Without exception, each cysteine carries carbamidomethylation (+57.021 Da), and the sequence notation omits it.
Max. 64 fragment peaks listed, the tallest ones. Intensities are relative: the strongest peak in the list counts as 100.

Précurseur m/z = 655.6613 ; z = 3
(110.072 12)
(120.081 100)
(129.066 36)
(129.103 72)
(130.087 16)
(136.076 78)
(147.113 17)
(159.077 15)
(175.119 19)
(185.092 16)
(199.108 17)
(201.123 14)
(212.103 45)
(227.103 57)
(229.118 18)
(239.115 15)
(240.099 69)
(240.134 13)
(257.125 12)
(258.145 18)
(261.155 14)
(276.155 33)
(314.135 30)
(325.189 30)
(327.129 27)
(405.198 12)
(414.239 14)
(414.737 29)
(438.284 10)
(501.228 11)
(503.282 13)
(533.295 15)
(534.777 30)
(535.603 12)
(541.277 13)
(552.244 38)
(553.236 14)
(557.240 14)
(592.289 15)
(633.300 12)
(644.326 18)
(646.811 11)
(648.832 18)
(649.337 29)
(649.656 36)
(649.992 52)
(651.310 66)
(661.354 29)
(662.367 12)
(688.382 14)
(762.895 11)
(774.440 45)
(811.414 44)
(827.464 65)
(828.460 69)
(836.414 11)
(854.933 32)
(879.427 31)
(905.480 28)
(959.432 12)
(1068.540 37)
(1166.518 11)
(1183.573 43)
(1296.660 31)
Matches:
  QQSPEVLDYMLQKEEK: 99%
Modifications: none
Monoisotopic mass: 1963.9561 Da
Backbone bonds with an ion: 13 of 15
Protein match: Protein PRR14L (PRR14L, Q5THK1)
Taxon: Homo sapiens
Precursor neutral mass: 1963.962 Da
Peak labels: 129.103 y1-H2O | 130.087 y1-NH3 | 136.076 Imm-Y | 147.113 y1 | 185.092 internal SP | 199.108 internal PE-CO | 201.123 internal EV-CO | 227.103 internal PE | 229.118 internal EV | 239.115 b2-H2O | 240.099 b2-NH3 | 257.125 b2 | 258.145 y2-H2O | 276.155 y2 | 314.135 internal SPE | 327.129 b3-NH3 | 405.198 y3 | 533.295 y4 | 534.777 y8²⁺ | 541.277 y13³⁺ | 552.244 b5-H2O | 592.289 y9²⁺ | 644.326 y5-NH3 | 648.832 y10²⁺ | 649.656 precursor-H2O³⁺ | 649.992 precursor-NH3³⁺ | 651.310 b6-H2O | 661.354 y5 | 762.895 y12²⁺ | 774.440 y6 | 811.414 y13²⁺ | 836.414 b14-H2O²⁺ | 854.933 y14²⁺ | 879.427 b8-H2O | 905.480 y7 | 1068.540 y8 | 1183.573 y9 | 1296.660 y10

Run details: This sample is of Homo sapiens origin. The proteins underwent trypsin digestion. MS2 fragmentation method: HCD.